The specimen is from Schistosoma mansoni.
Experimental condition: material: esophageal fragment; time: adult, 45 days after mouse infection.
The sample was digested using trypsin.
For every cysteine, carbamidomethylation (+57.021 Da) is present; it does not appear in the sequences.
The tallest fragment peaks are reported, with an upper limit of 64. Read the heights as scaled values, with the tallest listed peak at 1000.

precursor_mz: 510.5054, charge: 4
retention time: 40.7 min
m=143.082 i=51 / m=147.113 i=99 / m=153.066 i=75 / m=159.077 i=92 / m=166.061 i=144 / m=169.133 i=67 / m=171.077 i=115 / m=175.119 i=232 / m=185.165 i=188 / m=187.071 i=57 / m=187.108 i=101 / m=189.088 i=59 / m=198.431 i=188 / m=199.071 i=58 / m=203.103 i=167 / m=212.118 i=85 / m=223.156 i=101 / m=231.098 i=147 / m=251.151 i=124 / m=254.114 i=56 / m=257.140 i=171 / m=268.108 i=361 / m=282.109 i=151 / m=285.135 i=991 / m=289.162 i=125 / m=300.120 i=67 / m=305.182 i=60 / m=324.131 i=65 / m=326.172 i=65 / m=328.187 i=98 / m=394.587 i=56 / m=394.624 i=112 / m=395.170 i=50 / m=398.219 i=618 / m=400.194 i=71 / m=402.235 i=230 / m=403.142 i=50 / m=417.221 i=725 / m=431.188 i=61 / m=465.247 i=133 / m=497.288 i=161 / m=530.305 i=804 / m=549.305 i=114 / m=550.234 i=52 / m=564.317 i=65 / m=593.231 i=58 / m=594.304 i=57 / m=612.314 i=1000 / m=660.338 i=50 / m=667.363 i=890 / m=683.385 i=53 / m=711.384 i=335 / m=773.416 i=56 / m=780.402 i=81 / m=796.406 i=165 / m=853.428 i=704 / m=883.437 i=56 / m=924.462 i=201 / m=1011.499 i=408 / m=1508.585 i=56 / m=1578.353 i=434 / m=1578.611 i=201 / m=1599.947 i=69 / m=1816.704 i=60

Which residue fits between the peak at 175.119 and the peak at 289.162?
Taking the difference yields 114.043, in agreement with asparagine (N), residue mass 114.043.

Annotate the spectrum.
159.077: int(SA), 171.077: int(ST-H2O), 175.119: y1, 187.071: int(GE), 187.108: int(VS), 189.088: int(ST), 203.103: int(TE-CO), 223.156: int(HL-CO), 231.098: int(TE), 251.151: int(HL), 257.140: a2, 285.135: b2, 289.162: y2, 324.131: int(GEH), 328.187: int(LVD), 395.170: int(AGEH), 398.219: b3, 400.194: y3-NH3, 417.221: y3, 465.247: int(HLVD), 497.288: b4, 530.305: y4, 594.304: b5-H2O, 612.314: b5, 667.363: y5, 683.385: a6, 711.384: b6, 780.402: b7-H2O, 796.406: y6, 853.428: y7, 924.462: y8, 1011.499: y9

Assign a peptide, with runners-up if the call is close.
FHLVDVSTESAGEHIQNR
Conf.: very strong

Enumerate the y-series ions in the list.
y1, y2, y3, y4, y5, y6, y7, y8 and y9.

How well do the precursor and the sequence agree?
With a calculated m/z of 510.5040, the error comes to +2.8 ppm.

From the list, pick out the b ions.
b2, b3, b4, b5 and b6.

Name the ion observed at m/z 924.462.
At m/z 924.462: y8, corresponding to the last 8 residues (AGEHIQNR), charge 1+.